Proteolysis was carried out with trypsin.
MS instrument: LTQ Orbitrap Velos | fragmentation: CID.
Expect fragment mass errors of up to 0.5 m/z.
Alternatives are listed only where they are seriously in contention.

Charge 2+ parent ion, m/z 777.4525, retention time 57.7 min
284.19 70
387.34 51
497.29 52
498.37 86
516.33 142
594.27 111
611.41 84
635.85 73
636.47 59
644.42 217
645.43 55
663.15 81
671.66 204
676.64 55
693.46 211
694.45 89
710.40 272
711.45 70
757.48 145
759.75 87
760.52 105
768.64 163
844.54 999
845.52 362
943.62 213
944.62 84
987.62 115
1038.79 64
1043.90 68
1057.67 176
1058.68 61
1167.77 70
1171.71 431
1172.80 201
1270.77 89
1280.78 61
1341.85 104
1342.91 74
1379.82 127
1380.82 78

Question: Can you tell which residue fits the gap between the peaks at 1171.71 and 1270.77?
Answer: A difference of 99.06 is observed; it matches valine (V), residue mass 99.07.

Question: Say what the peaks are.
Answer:
387.34  y3
516.33  y4
644.42  y5
757.48  y6
844.54  y7
943.62  y8
1057.67  y9
1171.71  y10
1270.77  y11
635.85  y11^2+
1341.85  y12
671.66  y12^2+
284.19  b3
497.29  b5
611.41  b6
710.40  b7
1038.79  b10
1167.77  b11
1280.78  b12
1379.82  b13
498.37  y4-H2O
594.27  b6-NH3
693.46  b7-NH3
768.64  precursor-H2O^2+
645.43  y5 13C
694.45  b7-NH3 13C
711.45  b7 13C
845.52  y7 13C
944.62  y8 13C
1058.68  y9 13C
1172.80  y10 13C
1342.91  y12 13C
1380.82  b13 13C

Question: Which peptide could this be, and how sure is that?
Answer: VIAVNNVSLQELVR, 0.99

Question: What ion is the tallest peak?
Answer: The peak at m/z 844.54 is the ion y7, which here means the last 7 residues (SLQELVR), charge 1+.

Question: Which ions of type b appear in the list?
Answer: b3, b5, b6, b7, b10, b11, b12 and b13.

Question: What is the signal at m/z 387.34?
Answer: The signal at m/z 387.34 is annotated y3: the last 3 residues (LVR), charge 1+.